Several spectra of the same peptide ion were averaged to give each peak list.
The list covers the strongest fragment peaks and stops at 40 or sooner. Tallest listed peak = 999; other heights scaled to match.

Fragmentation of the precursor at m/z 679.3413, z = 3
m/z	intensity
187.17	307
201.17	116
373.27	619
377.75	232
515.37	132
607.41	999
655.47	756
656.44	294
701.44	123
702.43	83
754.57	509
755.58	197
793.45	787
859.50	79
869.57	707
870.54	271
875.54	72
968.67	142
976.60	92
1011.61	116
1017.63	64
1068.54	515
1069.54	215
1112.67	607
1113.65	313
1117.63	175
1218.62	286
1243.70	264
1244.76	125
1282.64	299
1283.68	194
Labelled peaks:
187.17 y3++
373.27 y3
377.75 y7++
607.41 b5
655.47 y6
656.44 y6 isotope
754.57 y7
755.58 y7 isotope
793.45 b6
869.57 y8
870.54 y8 isotope
968.67 y9
1011.61 b8
1068.54 b9
1069.54 b9 isotope
1112.67 y11
1113.65 y11 isotope
1243.70 y12
1244.76 y12 isotope
1282.64 b11
1283.68 b11 isotope
Rank 1: RGFM[Oxidation]VWMSGVDVGPKPEK
Match probability: 98%
PTMs: oxidation on M4
Chemical formula: C91H142N24O25S2
Calculated mass: 2035.0019 Da
Bond coverage: 9 of 17
Stretches of unproven order: R1-V5, G13-K15, P16-K18

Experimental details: The sample under study is from Zea mays. Peptide fragmentation: HCD. Fragment m/z values are accurate only to about 0.5.